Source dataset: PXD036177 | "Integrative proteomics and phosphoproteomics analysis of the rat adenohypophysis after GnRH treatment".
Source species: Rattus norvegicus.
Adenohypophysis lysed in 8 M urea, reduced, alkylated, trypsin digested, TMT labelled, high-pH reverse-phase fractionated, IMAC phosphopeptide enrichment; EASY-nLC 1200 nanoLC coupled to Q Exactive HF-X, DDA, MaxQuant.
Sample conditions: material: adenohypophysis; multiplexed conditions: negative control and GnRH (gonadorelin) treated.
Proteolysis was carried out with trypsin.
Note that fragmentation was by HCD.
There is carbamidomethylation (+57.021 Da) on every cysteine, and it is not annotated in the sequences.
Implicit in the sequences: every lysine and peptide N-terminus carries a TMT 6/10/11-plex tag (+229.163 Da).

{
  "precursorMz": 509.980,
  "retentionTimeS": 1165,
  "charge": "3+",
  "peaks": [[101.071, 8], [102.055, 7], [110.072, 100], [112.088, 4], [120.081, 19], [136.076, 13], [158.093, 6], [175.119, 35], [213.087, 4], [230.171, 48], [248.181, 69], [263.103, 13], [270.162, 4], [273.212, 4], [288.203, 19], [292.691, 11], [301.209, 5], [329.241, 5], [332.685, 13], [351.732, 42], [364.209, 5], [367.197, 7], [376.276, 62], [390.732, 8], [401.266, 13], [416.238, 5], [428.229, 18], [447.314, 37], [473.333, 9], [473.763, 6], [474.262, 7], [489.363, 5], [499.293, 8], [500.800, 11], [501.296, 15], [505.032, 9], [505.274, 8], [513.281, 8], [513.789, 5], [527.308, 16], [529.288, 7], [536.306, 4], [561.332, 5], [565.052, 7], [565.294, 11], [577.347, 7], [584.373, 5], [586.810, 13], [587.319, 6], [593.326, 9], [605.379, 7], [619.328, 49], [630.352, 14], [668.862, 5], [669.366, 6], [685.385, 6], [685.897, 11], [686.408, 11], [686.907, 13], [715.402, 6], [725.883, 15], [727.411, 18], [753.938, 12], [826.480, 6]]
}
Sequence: KDVPPSAVTR
Conf.: confident
Modified residues: only the fixed ones | Molecular formula: C62[13C]8H120N16[15N]2O19 | Monoisotopic mass: 1526.9186 Da | Matched intensity: 20% | Cleavages seen: 4 of 9 | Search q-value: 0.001 | Protein match: Phosphatidylinositol-3-phosphatase SAC1 (Sacm1l, Q9ES21)
Peaks accounted for: 230.17 -> cleaved tag; 351.73 -> b_2(2+); 175.12 -> y_1; 727.41 -> y_7; 630.35 -> y_6; 401.27 -> b_3(2+); 158.09 -> y_1-NH3; 826.48 -> y_8; 364.21 -> y_7(2+); 112.09 -> R-NH3 immonium